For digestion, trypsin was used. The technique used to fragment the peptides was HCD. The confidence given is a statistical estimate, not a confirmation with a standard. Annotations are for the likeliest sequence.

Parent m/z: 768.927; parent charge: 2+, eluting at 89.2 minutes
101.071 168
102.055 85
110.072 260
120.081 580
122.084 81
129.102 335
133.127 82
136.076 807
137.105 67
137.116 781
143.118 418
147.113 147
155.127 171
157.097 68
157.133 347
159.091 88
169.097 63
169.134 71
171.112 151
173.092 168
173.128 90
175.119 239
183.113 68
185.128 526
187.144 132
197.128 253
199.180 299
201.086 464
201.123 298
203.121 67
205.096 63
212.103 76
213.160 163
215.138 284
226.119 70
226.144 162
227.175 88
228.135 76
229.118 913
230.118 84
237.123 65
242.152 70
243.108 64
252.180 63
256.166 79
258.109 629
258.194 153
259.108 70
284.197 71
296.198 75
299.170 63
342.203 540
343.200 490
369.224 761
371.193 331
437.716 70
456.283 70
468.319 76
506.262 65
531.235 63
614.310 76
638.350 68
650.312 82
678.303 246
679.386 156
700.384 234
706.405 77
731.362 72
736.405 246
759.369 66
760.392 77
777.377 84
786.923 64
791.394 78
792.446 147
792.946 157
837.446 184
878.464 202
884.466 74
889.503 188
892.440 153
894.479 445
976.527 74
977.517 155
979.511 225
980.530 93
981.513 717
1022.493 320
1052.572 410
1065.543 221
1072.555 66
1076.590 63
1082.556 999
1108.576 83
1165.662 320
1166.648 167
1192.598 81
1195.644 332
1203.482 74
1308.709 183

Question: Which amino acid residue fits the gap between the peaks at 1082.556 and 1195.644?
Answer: A gap of 113.088 fits leucine or isoleucine (L/I), residue mass 113.084.

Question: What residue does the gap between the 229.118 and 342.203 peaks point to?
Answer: gap=113.085; residue=leucine or isoleucine (L/I); residue mass=113.084

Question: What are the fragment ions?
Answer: 102.055 imm. E, 175.119 y1+, 201.123 a2+, 229.118 b2+, 342.203 b3+, 369.224 y3+, 679.386 y6+, 700.384 b7+, 736.405 y7+, 837.446 y8+, 894.479 y9+, 981.513 y10+, 1065.543 y11-NH3+, 1082.556 y11+, 1195.644 y12+, 1308.709 y13+

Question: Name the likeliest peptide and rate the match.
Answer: VELITSGTGPNVPPR
Confidence: 90%
Not ruled out: none close

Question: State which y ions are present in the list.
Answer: y1, y3, y6, y7, y8, y9, y10, y11, y12 and y13.

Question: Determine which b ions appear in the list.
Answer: b2, b3 and b7.

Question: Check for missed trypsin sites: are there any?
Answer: Zero.